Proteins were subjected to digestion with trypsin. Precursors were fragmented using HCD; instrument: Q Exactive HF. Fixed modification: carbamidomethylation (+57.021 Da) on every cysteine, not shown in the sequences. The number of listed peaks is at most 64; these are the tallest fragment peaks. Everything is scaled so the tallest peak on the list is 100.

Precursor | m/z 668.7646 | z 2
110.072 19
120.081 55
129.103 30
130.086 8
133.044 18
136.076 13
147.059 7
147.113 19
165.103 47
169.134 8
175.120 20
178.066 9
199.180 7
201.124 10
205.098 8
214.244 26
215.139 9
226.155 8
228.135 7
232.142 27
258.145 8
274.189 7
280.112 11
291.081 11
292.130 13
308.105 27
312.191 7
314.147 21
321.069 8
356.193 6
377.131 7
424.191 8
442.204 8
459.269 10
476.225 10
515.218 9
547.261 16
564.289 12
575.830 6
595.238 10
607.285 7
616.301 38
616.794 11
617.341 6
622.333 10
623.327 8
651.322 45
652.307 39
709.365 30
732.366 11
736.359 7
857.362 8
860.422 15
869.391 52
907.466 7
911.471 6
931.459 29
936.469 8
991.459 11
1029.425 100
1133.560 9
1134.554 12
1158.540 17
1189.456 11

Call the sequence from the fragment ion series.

A precursor at m/z 668.7646 with charge 2+ means a neutral mass of 1335.515 Da.

Series: y; read from: C-terminus; start: water plus a proton (19.018):
y1 175.120: +156.102 = R
y2 232.142: +57.022 = G
y4 459.269: +227.127 = a gap consistent with A + R, or L/I + N, or Q + V
y5 622.333: +163.064 = Y
y6 709.365: +87.032 = S
y7 869.391: +160.026 = C(+57.02)
y8 1029.425: +160.034 = C(+57.02)
y9 1189.456: +160.031 = C(+57.02)
Delta mass, final y ion to intact peptide (MH+): 147.07 = F

That gives FCCCSY[227.127 Da]GR; these steps do not settle the rest.

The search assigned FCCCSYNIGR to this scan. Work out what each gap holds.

Gap 227.127 -> NI (227.127)
Whole peptide: calculated 1335.516 Da, measured 1335.515.

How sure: very high
Ion assignments:
1029.425: y8
120.081: imm. F
869.391: y7
709.365: y6
232.142: y2
308.105: b2
175.120: y1
133.044: imm. C(cam)
136.076: imm. Y
1189.456: y9
280.112: a2
622.333: y5
459.269: y4
595.238: y9(2+)
515.218: y8(2+)